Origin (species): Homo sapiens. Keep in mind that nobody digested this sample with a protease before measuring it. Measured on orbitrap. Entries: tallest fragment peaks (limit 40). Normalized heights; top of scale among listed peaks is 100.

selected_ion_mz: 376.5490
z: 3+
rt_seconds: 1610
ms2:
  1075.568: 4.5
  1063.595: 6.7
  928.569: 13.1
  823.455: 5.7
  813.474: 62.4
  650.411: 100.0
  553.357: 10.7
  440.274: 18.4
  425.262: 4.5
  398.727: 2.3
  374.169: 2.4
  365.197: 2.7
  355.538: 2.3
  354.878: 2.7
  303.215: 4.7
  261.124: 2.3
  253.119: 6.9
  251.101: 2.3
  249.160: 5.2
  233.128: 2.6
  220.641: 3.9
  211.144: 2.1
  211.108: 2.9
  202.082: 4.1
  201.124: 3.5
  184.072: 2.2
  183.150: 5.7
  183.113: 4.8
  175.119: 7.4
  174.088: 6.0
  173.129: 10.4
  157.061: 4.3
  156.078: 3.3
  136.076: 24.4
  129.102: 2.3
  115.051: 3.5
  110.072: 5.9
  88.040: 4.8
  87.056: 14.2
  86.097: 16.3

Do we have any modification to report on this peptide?
No, nothing to report.

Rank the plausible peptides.
NSIYPIHKR (99%)

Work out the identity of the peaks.
imm(L/I) = 86.097, a1 = 87.056, imm(H) = 110.072, imm(Y) = 136.076, internal SI-CO = 173.129, a2 = 174.088, y1 = 175.119, internal SI-H2O = 183.113, internal PI-CO = 183.150, b2-H2O = 184.072, internal SI = 201.124, b2 = 202.082, internal PI = 211.144, y3++ = 220.641, internal YP-CO = 233.128, internal YP = 261.124, y2 = 303.215, y6-NH3++ = 398.727, y3 = 440.274, y4 = 553.357, y5 = 650.411, y6 = 813.474

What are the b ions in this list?
b2.